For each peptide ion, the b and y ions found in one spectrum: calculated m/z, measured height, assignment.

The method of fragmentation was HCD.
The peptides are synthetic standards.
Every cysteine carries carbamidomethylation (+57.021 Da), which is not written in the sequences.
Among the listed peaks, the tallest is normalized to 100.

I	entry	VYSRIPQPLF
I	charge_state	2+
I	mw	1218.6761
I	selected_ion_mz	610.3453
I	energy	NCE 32
ProductMz,I,Annotation
166.086,5,y1
263.139,7,b2
279.170,7,y2
310.182,1,b5^2+
358.708,4,b6^2+
376.223,25,y3
422.737,22,b7^2+
471.264,12,b8^2+
506.272,10,b4
601.334,2,y5
619.356,15,b5
716.409,4,b6
844.468,100,b7
870.520,1,y7
957.552,15,y8
1054.604,4,b9
1120.615,4,y9

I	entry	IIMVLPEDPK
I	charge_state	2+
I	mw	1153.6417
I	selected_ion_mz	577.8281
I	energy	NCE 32
ProductMz,I,Annotation
147.113,8,y1
227.175,69,b2
244.166,62,y2
358.216,22,b3
359.193,4,y3
457.284,16,b4
464.744,2,y8^2+
585.288,87,y5
698.372,49,y6
797.440,37,y7
928.481,100,y8
1041.565,8,y9

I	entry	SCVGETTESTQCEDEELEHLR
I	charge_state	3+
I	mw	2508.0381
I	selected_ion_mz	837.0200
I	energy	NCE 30
ProductMz,I,Annotation
175.119,13,y1
248.070,100,b2
288.203,12,y2
347.138,15,b3
404.160,7,b4
425.262,22,y3
533.202,6,b5
554.305,18,y4
665.291,6,y10^2+
667.389,13,y5
729.320,1,y11^2+
779.844,8,y12^2+
796.431,9,y6
823.360,20,y13^2+
887.881,16,y14^2+
925.474,15,y7
938.405,23,y15^2+
988.929,37,y16^2+
1040.501,14,y8
1053.450,12,y17^2+
1081.961,80,y18^2+
1131.495,42,y19^2+
1169.543,15,y9
1329.574,29,y10
1457.633,8,y11
1558.680,5,y12
1645.712,7,y13

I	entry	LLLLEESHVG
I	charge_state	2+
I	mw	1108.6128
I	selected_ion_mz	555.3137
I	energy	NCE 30
ProductMz,I,Annotation
175.108,2,y2
227.175,100,b2
312.167,13,y3
340.259,26,b3
385.688,2,y7^2+
399.199,12,y4
442.230,4,y8^2+
453.344,1,b4
528.241,11,y5
657.284,39,y6
770.368,45,y7
883.452,56,y8
996.536,7,y9

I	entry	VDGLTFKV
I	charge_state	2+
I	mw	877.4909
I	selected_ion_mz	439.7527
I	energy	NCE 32
ProductMz,I,Annotation
118.086,13,y1
215.103,61,b2
246.181,96,y2
272.124,39,b3
393.250,39,y3
494.297,50,y4
607.381,6,y5
664.403,75,y6
761.419,20,b7
779.430,100,y7

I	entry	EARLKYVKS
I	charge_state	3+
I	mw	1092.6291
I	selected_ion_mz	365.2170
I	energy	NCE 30
ProductMz,I,Annotation
106.050,86,y1
201.087,10,b2
234.145,100,y2
248.642,9,y4^2+
333.213,22,y3
357.188,27,b3
381.219,15,b6^2+
470.272,26,b4
482.801,19,y8^2+
494.801,36,b8^2+
496.277,36,y4
598.367,36,b5
761.430,10,b6
860.499,13,b7

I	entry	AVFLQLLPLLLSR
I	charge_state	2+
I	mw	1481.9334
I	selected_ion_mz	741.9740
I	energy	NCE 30
ProductMz,I,Annotation
171.113,13,b2
175.119,5,y1
262.151,5,y2
318.181,43,b3
349.732,2,y6^2+
375.235,4,y3
431.265,7,b4
488.319,2,y4
559.324,6,b5
601.403,2,y5
672.408,8,b6
698.456,100,y6
811.540,61,y7
924.624,69,y8
1052.683,66,y9
1165.767,18,y10
1312.835,8,y11

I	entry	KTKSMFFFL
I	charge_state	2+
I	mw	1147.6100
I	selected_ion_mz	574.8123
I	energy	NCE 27
ProductMz,I,Annotation
132.102,100,y1
279.170,13,y2
358.245,1,b3
435.731,4,b7^2+
509.265,5,b8^2+
576.317,2,b5
723.386,6,b6
870.454,19,b7
919.475,1,y7
1017.523,6,b8
1020.522,3,y8